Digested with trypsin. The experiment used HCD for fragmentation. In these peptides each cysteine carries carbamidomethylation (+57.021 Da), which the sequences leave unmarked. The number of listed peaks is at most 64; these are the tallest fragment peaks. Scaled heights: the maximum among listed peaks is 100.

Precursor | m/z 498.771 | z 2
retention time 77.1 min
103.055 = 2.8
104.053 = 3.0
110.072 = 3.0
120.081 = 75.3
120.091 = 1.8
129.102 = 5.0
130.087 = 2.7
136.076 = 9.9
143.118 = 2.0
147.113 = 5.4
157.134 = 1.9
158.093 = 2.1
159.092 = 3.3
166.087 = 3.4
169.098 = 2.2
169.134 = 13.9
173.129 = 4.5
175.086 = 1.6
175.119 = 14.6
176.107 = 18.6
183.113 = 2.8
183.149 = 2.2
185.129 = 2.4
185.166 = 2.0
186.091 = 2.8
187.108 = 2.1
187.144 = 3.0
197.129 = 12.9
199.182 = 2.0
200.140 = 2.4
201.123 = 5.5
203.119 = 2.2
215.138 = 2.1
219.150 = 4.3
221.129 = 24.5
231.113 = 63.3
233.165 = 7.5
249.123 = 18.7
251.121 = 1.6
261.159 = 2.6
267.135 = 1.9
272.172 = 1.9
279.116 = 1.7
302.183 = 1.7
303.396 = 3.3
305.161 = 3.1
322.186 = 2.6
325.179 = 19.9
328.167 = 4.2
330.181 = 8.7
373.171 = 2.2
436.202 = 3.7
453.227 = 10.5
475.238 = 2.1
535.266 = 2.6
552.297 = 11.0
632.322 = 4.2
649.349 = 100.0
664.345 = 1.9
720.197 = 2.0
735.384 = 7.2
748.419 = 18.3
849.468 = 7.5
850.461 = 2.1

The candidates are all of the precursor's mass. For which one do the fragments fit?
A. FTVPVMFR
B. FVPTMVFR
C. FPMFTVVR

Choice A, FTVPVMFR.

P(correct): 99%
Fragment matches:
* 104.053 = immonium M
* 120.081 = immonium F
* 158.093 = y1-NH3
* 169.134 = internal-VP-CO
* 173.129 = internal-TV-CO
* 175.119 = y1
* 183.113 = internal-TV-H2O
* 197.129 = internal-VP
* 201.123 = internal-TV
* 221.129 = a2
* 231.113 = b2-H2O
* 249.123 = b2
* 251.121 = internal-MF-CO
* 279.116 = internal-MF
* 305.161 = y2-NH3
* 322.186 = y2
* 325.179 = y5^2
* 328.167 = internal-PVM
* 330.181 = b3-H2O
* 436.202 = y3-NH3
* 453.227 = y3
* 475.238 = internal-PVMF
* 535.266 = y4-NH3
* 552.297 = y4
* 632.322 = y5-NH3
* 649.349 = y5
* 748.419 = y6
* 849.468 = y7